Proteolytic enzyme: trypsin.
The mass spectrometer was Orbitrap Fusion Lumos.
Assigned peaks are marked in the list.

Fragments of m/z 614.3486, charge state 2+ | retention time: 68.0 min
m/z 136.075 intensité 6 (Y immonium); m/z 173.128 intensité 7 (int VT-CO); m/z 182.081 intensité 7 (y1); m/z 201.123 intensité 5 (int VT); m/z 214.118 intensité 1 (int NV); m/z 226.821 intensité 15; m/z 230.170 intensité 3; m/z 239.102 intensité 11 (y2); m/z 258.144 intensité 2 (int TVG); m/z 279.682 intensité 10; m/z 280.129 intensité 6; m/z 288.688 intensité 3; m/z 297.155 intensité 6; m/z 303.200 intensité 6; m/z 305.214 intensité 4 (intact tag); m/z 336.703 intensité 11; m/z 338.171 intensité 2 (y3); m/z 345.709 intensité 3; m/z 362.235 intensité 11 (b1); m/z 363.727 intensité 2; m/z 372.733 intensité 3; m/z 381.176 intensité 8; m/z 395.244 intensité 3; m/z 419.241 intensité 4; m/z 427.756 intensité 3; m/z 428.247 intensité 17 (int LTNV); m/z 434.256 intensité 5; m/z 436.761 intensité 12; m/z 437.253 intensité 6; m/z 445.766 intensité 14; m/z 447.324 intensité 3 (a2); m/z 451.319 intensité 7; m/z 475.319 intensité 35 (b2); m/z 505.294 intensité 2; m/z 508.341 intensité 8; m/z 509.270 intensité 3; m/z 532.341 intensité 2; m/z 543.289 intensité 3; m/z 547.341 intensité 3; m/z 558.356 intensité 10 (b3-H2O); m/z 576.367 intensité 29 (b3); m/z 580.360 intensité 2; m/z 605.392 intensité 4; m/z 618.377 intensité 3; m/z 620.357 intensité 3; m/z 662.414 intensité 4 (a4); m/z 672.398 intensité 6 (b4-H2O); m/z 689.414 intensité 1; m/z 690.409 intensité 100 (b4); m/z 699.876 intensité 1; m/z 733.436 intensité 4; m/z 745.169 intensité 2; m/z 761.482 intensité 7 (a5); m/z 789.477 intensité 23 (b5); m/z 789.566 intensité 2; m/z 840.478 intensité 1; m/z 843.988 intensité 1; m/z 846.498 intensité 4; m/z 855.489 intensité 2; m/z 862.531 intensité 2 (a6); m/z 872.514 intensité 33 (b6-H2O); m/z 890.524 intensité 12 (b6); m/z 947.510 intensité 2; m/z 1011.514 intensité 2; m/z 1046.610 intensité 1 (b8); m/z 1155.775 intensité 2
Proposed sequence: (tmtpro)-GLTNVTVGY, 0.99
Precursor error: -0.4 ppm
Explained intensity: 64%
Bond coverage: 8 of 8
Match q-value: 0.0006
Species: Bdellovibrio bacteriovorus
Neutral mass: 1226.683 Da